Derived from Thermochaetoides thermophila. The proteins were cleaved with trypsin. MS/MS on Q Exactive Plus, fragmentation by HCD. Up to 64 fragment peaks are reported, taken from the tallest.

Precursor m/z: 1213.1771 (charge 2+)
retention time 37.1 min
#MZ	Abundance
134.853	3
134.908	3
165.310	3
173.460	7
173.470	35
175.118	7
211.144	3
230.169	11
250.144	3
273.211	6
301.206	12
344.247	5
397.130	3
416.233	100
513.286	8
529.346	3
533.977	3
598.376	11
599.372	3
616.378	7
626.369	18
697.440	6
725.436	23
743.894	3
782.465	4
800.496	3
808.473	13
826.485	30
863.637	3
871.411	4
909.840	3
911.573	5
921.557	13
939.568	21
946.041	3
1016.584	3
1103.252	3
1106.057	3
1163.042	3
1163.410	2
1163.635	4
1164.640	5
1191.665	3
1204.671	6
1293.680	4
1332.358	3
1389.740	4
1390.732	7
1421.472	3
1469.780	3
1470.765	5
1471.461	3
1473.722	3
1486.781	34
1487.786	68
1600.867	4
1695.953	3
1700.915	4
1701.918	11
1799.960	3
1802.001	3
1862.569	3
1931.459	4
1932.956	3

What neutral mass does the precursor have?
2424.340 Da, found by subtracting 1.00728 from the m/z and multiplying the difference by 2.

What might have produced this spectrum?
{"[TMT6plex]-ADPIVTLPPEFSALESLLQR": 0.99}

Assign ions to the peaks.
ion	m/z
y1	175.118
int. PI	211.144
tag ion	230.169
a1	273.211
b1	301.206
b2	416.233
b3	513.286
y4	529.346
a4	598.376
y5	616.378
b4	626.369
a5	697.440
b5	725.436
y13 2+	743.894
b6-H2O	808.473
b6	826.485
a7	911.573
b7-H2O	921.557
b7	939.568
y10	1163.635
y10 isotope	1164.640
parent-NH3 2+	1204.671
y12	1389.740
y12 isotope	1390.732
y13	1486.781
y15	1700.915

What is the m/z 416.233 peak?
m/z 416.233 corresponds to b2, i.e. the first 2 residues (AD), charge 1+.